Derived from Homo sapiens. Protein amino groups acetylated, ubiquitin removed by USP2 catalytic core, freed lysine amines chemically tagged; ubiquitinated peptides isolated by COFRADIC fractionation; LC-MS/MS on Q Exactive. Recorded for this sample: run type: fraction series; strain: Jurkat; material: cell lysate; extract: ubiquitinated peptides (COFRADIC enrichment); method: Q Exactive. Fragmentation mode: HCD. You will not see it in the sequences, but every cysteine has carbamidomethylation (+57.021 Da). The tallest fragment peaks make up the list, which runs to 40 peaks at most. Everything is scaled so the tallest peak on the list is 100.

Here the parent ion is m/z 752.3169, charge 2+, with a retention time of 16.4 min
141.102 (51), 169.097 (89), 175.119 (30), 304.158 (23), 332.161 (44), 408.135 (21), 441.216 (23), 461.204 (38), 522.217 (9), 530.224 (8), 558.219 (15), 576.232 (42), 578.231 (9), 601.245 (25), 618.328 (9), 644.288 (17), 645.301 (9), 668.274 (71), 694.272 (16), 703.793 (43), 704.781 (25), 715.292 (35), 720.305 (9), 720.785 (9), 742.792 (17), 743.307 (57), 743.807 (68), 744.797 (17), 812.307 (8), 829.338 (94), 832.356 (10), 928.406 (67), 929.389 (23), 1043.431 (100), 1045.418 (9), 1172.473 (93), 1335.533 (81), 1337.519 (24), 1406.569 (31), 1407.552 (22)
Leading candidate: PAYEDVNNCHER
Reliability: 99%
Modifications: only the fixed ones
Formula: C61H90N20O23S
Precursor mass error: -1.1 ppm
Protein: Pre-mRNA-splicing factor SYF1 (XAB2, Q9HCS7)
Measured neutral mass: 1502.619 Da
Residues the ladder does not order: none
Matched peaks: 175.119 y1, 304.158 y2, 441.216 y3, 601.245 y4, 715.292 y5, 829.338 y6, 928.406 y7, 1043.431 y8, 522.217 y8^2+, 1172.473 y9, 1335.533 y10, 668.274 y10^2+, 1406.569 y11, 703.793 y11^2+, 169.097 b2, 332.161 b3, 461.204 b4, 576.232 b5, 812.307 y6-17, 578.231 y9-17^2+, 558.219 b5-18, 1045.418 b9-18, 141.102 a2, 743.307 p-18^2+, 743.807 p-17^2+